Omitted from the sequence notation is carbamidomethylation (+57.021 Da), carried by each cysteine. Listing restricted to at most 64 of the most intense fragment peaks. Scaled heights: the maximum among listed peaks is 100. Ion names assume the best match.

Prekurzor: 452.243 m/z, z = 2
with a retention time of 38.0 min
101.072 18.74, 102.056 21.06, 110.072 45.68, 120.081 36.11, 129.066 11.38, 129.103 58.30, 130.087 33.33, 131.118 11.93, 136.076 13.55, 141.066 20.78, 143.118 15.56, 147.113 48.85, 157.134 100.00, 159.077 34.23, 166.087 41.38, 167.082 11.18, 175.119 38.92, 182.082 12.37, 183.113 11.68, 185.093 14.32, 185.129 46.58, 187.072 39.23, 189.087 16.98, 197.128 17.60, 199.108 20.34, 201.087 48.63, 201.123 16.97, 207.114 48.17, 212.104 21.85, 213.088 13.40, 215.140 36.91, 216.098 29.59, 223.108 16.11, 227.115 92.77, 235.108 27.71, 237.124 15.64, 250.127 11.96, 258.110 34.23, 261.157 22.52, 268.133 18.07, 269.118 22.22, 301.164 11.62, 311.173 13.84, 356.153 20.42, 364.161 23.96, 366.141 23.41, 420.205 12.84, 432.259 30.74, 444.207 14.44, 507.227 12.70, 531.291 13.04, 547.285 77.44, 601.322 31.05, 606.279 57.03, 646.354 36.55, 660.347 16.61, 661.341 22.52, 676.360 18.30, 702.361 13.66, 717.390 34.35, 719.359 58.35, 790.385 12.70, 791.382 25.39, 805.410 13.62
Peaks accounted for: y1 +K at 147.113, y2 +N at 261.157, y5 +TED at 606.279, y6 +I at 719.359, b2 +AI at 185.129, y1-H2O at 129.103, y1-NH3 at 130.087, a2 at 157.134, imm E at 102.056
Possible identities:
  AIITEDNK (0.90)
PTMs: none
Bonds covered: 4 of 7
Neutral mass: 902.471 Da
Order not shown by the fragments: A1-I2, T4-D6

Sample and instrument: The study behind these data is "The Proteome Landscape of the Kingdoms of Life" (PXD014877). The sample: organism: Gallus gallus; fraction: high-pH fraction 7. Peptides were produced with trypsin as the protease. The instrument was Q Exactive, and the fragmentation method was HCD.